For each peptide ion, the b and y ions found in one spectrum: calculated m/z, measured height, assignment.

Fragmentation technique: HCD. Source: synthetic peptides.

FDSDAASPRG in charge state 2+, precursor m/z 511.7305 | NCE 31
* [263.103, 66] = b2
* [329.193, 21] = y3
* [350.135, 8] = b3
* [416.225, 47] = y4
* [465.162, 9] = b4
* [487.262, 72] = y5
* [558.299, 68] = y6
* [673.326, 41] = y7
* [760.358, 100] = y8
* [875.385, 42] = y9

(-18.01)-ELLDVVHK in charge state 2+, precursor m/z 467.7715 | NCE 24
* [147.113, 34] = y1
* [225.123, 9] = b2
* [284.172, 44] = y2
* [299.171, 11] = y5(2+)
* [338.207, 28] = b3
* [355.713, 97] = y6(2+)
* [383.240, 58] = y3
* [412.255, 6] = y7(2+)
* [453.234, 66] = b4
* [482.309, 70] = y4
* [552.303, 27] = b5
* [597.336, 100] = y5
* [651.371, 6] = b6
* [710.420, 21] = y6
* [788.430, 20] = b7

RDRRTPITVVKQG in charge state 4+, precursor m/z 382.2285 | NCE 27
* [195.451, 2] = b4(3+)
* [204.098, 24] = y2
* [229.133, 6] = b5(3+)
* [272.135, 22] = b2
* [299.179, 19] = b7(3+)
* [332.193, 14] = y3
* [332.861, 43] = b8(3+)
* [365.884, 48] = b9(3+)
* [391.723, 5] = b6(2+)
* [398.907, 40] = b10(3+)
* [418.926, 6] = y11(3+)
* [421.261, 5] = y8(2+)
* [431.261, 19] = y4
* [441.605, 30] = b11(3+)
* [448.265, 6] = b7(2+)
* [498.789, 25] = b8(2+)
* [530.330, 8] = y5
* [548.323, 100] = b9(2+)
* [597.857, 49] = b10(2+)
* [631.377, 11] = y6